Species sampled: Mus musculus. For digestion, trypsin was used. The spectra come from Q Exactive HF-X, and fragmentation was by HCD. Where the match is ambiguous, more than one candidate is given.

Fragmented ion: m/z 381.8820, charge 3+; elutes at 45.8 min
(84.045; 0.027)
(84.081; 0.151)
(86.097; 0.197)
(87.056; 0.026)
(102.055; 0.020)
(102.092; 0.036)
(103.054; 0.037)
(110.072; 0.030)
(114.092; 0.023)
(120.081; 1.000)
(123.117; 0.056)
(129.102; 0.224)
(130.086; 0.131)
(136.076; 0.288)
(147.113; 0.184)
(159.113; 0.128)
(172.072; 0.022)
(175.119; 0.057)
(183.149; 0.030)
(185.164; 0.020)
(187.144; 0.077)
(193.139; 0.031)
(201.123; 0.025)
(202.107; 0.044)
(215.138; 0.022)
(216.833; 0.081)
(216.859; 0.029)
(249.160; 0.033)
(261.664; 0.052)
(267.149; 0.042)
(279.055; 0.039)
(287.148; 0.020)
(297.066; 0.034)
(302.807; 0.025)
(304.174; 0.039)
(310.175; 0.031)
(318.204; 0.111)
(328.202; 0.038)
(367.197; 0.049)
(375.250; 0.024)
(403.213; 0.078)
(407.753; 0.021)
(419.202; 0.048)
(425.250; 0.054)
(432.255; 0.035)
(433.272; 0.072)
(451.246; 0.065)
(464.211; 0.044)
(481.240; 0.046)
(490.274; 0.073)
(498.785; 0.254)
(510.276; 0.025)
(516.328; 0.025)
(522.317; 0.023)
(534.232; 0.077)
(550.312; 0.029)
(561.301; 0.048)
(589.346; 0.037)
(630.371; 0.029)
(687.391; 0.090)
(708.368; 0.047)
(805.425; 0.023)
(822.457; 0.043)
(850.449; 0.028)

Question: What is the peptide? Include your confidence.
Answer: FFRVLNGYK (99%)

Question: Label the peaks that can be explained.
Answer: 84.081 = imm. K-NH3; 86.097 = imm. L/I; 87.056 = imm. N; 120.081 = imm. F; 129.102 = y1-H2O; 130.086 = y1-NH3; 136.076 = imm. Y; 147.113 = y1; 172.072 = internal NG; 267.149 = a2; 304.174 = internal FR; 310.175 = y2; 367.197 = y3; 425.250 = y7²⁺; 451.246 = b3; 464.211 = y4-NH3; 481.240 = y4; 490.274 = y8-NH3²⁺; 498.785 = y8²⁺; 516.328 = internal FRVL; 522.317 = a4; 550.312 = b4

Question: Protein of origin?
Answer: Chromodomain helicase DNA binding protein 3 (Chd3, B1AR17), residues 947 to 955.

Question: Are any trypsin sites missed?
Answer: 1: after R3.

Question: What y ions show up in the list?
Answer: y1, y2, y3, y4, y7 and y8.